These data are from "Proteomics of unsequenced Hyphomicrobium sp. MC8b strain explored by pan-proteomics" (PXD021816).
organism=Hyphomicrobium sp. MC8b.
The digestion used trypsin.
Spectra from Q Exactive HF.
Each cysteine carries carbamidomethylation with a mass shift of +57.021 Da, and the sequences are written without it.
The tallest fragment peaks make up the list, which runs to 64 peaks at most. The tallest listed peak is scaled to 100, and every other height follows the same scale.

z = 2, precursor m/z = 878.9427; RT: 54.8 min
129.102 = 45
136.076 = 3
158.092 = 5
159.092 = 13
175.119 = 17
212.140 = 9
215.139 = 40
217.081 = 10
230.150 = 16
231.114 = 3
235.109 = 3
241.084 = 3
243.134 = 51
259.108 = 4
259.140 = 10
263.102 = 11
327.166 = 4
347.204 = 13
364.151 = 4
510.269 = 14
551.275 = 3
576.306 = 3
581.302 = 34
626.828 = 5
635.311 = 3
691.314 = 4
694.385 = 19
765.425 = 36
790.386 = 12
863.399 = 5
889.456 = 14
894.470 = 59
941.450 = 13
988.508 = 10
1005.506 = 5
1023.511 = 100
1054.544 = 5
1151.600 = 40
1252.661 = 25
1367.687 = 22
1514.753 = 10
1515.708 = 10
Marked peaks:
136.076  imm Y
158.092  y1-NH3
175.119  y1
212.140  int. TK-H2O
215.139  a2
217.081  int. DT
230.150  int. TK
235.109  int. AY
243.134  b2
259.140  y2-NH3
263.102  int. FD
347.204  y3
364.151  int. FDT
510.269  y4
576.306  y10 2+
581.302  y5
626.828  y11 2+
694.385  y6
765.425  y7
863.399  b7
894.470  y8
1005.506  y9-H2O
1023.511  y9
1151.600  y10
1252.661  y11
1367.687  y12
1514.753  y13
Rank 1: LEFDTKEEAIAYATR
Confidence: firm
Other candidates: none
Mods: none | Elemental formula: C78H121N19O27 | Calculated monoisotopic mass: 1755.8679 Da | Error: +1.7 ppm | Matched intensity: 80% | Bonds covered: 12 of 14 | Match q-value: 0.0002 | Source protein: ETC complex I subunit conserved region (HYPDE_32443, N0BCB3) | Observed mass: 1755.871 Da